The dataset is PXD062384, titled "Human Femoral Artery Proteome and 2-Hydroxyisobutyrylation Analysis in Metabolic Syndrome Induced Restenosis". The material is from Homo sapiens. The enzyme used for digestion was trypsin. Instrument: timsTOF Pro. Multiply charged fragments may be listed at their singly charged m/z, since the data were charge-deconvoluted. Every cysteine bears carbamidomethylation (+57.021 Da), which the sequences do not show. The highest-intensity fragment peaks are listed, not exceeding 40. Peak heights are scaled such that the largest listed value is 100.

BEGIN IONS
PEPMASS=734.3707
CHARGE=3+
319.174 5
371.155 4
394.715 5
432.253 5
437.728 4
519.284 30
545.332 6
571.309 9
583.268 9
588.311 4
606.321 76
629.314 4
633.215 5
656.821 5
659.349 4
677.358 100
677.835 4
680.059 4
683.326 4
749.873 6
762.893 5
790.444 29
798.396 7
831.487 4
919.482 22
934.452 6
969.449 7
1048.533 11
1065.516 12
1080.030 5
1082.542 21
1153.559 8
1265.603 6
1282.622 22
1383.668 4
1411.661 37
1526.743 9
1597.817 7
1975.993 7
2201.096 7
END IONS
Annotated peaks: 319.174 y3 +SGR; 432.253 y4 +L; 519.284 y5 +S; 606.321 y6 +S; 677.358 y7 +A; 790.444 y8 +L; 919.482 y9 +E; 1048.533 y10 +E; 1975.993 y18; 583.268 b5; 969.449 b8 +KEE; 1082.542 b9 +L; 1153.559 b10 +A; 1282.622 b11 +E; 1411.661 b12 +E; 798.396 b14^2 +LA; 588.311 y6-18; 659.349 y7-18; 1065.516 b9-17; 1265.603 b11-17; 1383.668 a12; 2201.096 precursor
Hits:
1. [+26.0157]-QADLEKEELAEELASSLSGR | 80%